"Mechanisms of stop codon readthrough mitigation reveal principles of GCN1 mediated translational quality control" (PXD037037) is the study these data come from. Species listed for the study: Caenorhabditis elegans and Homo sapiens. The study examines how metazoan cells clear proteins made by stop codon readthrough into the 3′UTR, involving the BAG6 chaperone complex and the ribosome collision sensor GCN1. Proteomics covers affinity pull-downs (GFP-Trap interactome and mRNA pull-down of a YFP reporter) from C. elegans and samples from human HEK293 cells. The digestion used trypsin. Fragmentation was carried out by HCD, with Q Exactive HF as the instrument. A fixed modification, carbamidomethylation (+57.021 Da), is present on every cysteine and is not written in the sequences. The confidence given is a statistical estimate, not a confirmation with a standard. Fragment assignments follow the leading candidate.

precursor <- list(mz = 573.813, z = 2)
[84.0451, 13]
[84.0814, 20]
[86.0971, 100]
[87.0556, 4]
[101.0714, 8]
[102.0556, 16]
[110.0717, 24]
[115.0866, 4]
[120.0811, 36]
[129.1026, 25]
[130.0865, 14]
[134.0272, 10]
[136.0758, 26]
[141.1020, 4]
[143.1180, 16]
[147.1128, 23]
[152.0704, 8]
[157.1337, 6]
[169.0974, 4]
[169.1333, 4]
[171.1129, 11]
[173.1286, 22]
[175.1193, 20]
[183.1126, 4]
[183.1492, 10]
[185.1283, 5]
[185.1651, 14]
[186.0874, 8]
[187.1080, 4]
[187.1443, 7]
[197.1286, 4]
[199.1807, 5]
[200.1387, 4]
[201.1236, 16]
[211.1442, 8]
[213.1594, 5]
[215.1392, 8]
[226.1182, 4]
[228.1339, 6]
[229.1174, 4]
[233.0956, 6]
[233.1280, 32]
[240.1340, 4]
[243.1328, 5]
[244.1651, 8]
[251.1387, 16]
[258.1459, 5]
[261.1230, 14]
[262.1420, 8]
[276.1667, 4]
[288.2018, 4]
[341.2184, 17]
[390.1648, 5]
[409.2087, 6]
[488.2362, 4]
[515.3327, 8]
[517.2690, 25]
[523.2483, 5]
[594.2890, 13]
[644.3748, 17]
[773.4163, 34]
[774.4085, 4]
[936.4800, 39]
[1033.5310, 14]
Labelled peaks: 175.1193 = y(1) +R, 288.2018 = y(2) +I, 515.3327 = y(4) +LN, 644.3748 = y(5) +E, 773.4163 = y(6) +E, 936.4800 = y(7) +Y, 1033.5310 = y(8) +P, 517.2690 = y(8)^2, 211.1442 = b(2) +IP, 183.1492 = a(2), 341.2184 = internal-LNI, 390.1648 = internal-PYE, 84.0451 = imm E-H2O, 86.0971 = imm L/I, 87.0556 = imm N, 102.0556 = imm E, 136.0758 = imm Y
Candidate: IPYEELNIR
Conf.: secure, 99%
Not ruled out: n/a
Modifications: none
Intensity explained: 43%
Cleavages seen: 7 of 8
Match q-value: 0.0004
Observed mass: 1145.611 Da
Order not shown by the fragments: L6-N7